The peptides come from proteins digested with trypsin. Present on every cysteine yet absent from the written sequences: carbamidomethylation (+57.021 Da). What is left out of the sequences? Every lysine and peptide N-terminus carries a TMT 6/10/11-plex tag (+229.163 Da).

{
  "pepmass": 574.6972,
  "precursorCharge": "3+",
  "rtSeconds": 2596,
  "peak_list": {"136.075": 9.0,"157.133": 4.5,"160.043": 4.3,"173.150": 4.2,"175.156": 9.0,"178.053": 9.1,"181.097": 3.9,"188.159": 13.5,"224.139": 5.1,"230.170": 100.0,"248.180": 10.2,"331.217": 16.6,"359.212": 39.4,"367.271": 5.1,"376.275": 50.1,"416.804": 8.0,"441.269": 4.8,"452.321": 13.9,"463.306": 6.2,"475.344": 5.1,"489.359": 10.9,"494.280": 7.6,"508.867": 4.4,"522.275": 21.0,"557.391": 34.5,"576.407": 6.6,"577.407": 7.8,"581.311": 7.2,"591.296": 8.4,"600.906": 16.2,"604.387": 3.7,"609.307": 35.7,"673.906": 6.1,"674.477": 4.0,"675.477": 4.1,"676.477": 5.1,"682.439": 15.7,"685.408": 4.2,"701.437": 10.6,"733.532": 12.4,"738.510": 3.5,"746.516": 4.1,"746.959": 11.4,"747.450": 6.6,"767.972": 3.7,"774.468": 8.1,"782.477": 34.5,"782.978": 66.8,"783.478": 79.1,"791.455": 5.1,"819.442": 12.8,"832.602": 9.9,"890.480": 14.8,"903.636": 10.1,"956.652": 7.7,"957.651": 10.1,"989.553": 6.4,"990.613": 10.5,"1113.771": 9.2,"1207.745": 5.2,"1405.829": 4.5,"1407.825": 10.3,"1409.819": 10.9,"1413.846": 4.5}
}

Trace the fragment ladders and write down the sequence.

Precursor record: m/z 574.6972 | charge 3+ | neutral mass 1721.070 Da.

The y series goes from the C-terminus, and its starting value is water plus a proton (19.018):
y1 376.275: +357.257 = K(+229.16)
y2 733.532: +357.257 = K(+229.16)
y3 832.602: +99.070 = V
y4 903.636: +71.034 = A
y6 1113.771: +210.135 = a gap that fits L/I + P (order open)
Last y ion to whole peptide (MH+): 608.31 = a stretch that the mass alone does not identify

From the N-terminus, the b series, with one proton (1.007) as its origin:
b1 359.212: +358.205 = E with the terminal +229.16
b2 522.275: +163.063 = Y
b3 609.307: +87.032 = S
b5 819.442: +210.135 = a gap that fits L/I + P (order open)
b6 890.480: +71.038 = A
b7 989.553: +99.073 = V
Between the last b ion and the whole peptide (MH+ - H2O): 714.51 = a gap consistent with K(+229.16) + K(+229.16)

Combined: EYS[gap 210.135]AVKK. These steps give only the mass of each gap.

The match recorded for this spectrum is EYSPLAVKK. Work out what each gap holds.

Gap 210.135 -> PL (210.137)
Its calculated mass is 1721.070 Da, and the precursor gives 1721.070.

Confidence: very high
Annotation:
- whole tag, 230.170
- y1, 376.275
- b1, 359.212
- b3, 609.307
- y6++, 557.391
- b2, 522.275
- a1, 331.217
- y7++, 600.906
- y8++, 682.439
- b6, 890.480
- y4++, 452.321
- b5, 819.442
- y2, 733.532
- y4, 903.636
- y3, 832.602
- y6, 1113.771
- Imm-Y, 136.075
- b3-H2O, 591.296
- y3++, 416.804
- a2, 494.280
- a3, 581.311
- b7, 989.553
- b8++, 673.906
- y2++, 367.271
- y5++, 508.867
- int PLAVK, 738.510